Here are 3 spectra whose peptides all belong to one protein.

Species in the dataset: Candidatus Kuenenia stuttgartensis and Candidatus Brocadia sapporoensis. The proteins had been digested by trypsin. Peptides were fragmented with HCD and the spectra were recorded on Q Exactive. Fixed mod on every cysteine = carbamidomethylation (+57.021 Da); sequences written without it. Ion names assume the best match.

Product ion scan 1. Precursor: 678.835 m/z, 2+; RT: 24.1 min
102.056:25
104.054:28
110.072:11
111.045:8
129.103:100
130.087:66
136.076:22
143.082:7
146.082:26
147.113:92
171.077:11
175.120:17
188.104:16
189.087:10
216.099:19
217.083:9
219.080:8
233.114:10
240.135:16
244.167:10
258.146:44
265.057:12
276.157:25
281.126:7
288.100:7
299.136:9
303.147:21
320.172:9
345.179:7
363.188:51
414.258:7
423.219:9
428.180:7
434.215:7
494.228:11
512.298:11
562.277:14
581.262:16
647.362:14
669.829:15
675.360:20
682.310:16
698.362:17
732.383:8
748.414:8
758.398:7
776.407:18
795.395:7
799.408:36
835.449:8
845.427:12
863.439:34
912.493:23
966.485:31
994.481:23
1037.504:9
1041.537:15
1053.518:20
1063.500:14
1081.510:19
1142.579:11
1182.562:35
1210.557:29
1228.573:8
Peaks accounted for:
102.056: Imm-E
104.054: Imm-M
129.103: y1-H2O
130.087: y1-NH3
136.076: Imm-Y
147.113: y1
171.077: internal TS-H2O
189.087: internal TS
217.083: internal SE
219.080: internal SM
258.146: y2-H2O
276.157: y2
303.147: b2-NH3
320.172: b2
345.179: y3-H2O
363.188: y3
423.219: b7-H2O^2
434.215: b3
494.228: y4
512.298: internal RNQL
562.277: b4
581.262: y5
647.362: a5
669.829: precursor-H2O^2
675.360: b5
682.310: y6
748.414: a6
758.398: b6-H2O
776.407: b6
795.395: y7
835.449: a7
845.427: b7-H2O
863.439: b7
966.485: a8
994.481: b8
1037.504: y9
1053.518: a9
1063.500: b9-H2O
1081.510: b9
1182.562: a10
1210.557: b10
Match: YRNQLTSMSEK, secure

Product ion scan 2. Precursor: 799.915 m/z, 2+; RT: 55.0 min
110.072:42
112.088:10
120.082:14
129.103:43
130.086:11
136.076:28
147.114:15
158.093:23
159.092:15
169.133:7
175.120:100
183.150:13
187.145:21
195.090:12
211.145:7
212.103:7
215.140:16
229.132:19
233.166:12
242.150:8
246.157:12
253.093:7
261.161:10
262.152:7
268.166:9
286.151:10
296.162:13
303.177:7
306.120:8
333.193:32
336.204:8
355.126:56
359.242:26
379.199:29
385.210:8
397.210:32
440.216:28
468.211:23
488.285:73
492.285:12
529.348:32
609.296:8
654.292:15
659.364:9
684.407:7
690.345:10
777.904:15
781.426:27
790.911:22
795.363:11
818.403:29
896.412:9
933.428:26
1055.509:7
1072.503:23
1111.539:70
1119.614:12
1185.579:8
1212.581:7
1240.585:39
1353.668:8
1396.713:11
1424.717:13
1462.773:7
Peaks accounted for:
112.088: Imm-R-NH3
158.093: y1-NH3
175.120: y1
187.145: internal IT-CO
215.140: internal IT
229.132: y2-NH3
246.157: y2
268.166: a3
296.162: b3
359.242: y3
379.199: b4-H2O
397.210: b4
488.285: y4
492.285: b5-H2O
690.345: y6
781.426: b7
790.911: precursor-H2O^2
818.403: y7
933.428: y8
1072.503: y9-NH3
1111.539: b10
1240.585: b11
1353.668: b12
1396.713: a13
1424.717: b13
Match: (-17.03)-QAITIRDQSDEIAR, secure

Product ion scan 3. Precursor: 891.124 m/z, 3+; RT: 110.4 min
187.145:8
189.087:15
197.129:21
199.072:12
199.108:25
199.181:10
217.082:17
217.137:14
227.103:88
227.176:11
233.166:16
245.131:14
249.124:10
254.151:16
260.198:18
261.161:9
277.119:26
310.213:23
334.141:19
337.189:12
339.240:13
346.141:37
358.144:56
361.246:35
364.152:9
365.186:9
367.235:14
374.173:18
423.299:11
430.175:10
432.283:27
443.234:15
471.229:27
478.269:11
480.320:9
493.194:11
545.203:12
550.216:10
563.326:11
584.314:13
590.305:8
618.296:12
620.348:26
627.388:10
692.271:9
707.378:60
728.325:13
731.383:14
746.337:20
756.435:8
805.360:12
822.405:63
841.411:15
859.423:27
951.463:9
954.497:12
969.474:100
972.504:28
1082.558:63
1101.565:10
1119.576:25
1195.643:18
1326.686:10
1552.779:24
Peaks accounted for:
189.087: a2
197.129: internal PV
199.072: b2-H2O
199.108: internal PE-CO
199.181: internal IL-CO
217.082: b2
227.103: internal PE
227.176: internal IL
233.166: internal LF-CO
245.131: internal FP
249.124: internal TF
254.151: internal GPV
260.198: y2
261.161: internal LF
277.119: internal FE
310.213: internal PVI
334.141: internal FEG
346.141: b3-H2O
358.144: internal PEM
361.246: y3
364.152: b3
367.235: internal GPVI
374.173: internal FPE
423.299: internal PVIL
432.283: y4
471.229: internal PEMI
493.194: b4
550.216: b5
563.326: y5
584.314: internal PEMIL
620.348: y6
707.378: y7
728.325: b7-H2O
731.383: internal PEMILF
746.337: b7
822.405: y8
841.411: b8-H2O
859.423: b8
951.463: y9-H2O
954.497: b9-H2O
969.474: y9
972.504: b9
1082.558: y10
1101.565: b10-H2O
1119.576: b10
1195.643: y11
1326.686: y12
1552.779: y14
Match: DTFEGPVILFPEMILFDSGMATIK, secure

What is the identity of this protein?
Flagellar motor rotation protein MotB (MotB, Q1PZJ0, Kuenenia stuttgartiensis).

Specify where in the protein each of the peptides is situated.
QAITIRDQSDEIAR (35-48), YRNQLTSMSEK (49-59), DTFEGPVILFPEMILFDSGMATIK (85-108).

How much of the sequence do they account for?
22% of the protein: 49 of 223 residues.